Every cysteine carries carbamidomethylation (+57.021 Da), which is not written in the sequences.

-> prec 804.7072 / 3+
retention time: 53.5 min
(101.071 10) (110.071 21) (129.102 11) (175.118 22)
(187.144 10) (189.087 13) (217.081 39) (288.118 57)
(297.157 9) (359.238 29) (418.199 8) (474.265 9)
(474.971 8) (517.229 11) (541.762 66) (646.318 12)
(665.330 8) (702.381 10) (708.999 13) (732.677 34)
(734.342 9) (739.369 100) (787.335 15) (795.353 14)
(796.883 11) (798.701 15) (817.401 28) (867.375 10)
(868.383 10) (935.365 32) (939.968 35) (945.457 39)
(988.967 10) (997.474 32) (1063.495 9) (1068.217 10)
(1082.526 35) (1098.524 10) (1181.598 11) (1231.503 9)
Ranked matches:
#1 SEAMDGTKDPAQVHQDEVDALR, 99%
Formula: C98H158N30O39S | Calculated mass: 2411.1023 Da | Bond coverage: 14 of 21 | Source protein: Protein kinase domain-containing protein (Mp_5g22820, A0AAF6BL93) | Organism: Marchantia polymorpha | Order taken from the database: S1-E2, G6-K8, P10-Q12, E17-V18, A20-L21
Peak assignments: y1 (175.118); y3 (359.238); y4 (474.265); y6 (702.381); y7 (817.401); y8 (945.457); y9 (1082.526); y9++ (541.762); y10 (1181.598); y13++ (739.369); y14++ (796.883); y17++ (939.968); y18++ (997.474); y19+++ (708.999); y20++ (1098.524); y20+++ (732.677); b2 (217.081); b3 (288.118); b9 (935.365); b12 (1231.503); y11-H2O++ (646.318); y18-NH3++ (988.967); a2 (189.087); precursor-H2O+++ (798.701); internal PAQ (297.157); Q immonium (101.071); H immonium (110.071)

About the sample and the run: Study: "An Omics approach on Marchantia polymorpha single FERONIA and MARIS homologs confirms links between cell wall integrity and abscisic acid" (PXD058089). The sample is from Marchantia polymorpha. Recorded for this sample: run type: fraction series; material: thallus with rhizoids; pooled conditions: Tak-1, Tak-2, Mpfer-1, Mpmri-1; extract: strong cation exchange fractionation; fraction: SCX fraction 6. Proteins were proteolysed with trypsin. Instrument and fragmentation method: Q Exactive Plus, HCD.